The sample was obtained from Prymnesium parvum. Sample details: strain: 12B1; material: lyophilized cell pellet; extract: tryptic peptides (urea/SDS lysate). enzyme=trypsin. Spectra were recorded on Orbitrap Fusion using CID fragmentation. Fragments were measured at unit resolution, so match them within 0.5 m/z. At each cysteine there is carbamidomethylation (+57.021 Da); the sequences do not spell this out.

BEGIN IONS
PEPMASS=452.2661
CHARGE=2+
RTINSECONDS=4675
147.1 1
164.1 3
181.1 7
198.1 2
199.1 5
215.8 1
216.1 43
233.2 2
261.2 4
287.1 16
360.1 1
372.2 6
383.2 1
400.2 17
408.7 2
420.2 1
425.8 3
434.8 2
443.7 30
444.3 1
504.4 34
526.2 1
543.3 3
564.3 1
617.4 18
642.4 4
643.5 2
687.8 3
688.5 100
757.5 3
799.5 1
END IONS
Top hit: SQAIPFLK
Match confidence: near certain, 99%
Alternative assignments: none in contention
Modifications: none
Calculated monoisotopic mass: 902.5226 Da
Precursor mass error: -5.4 ppm
Explained intensity: 77%
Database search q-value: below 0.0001
Taxon: Prymnesium parvum
Peak assignments: y1 at 147.1; y4 at 504.4; y5 at 617.4; y6 at 688.5; b2 at 216.1; b3 at 287.1; b4 at 400.2; b7 at 757.5; b2-H2O at 198.1; b2-NH3 at 199.1; a4 at 372.2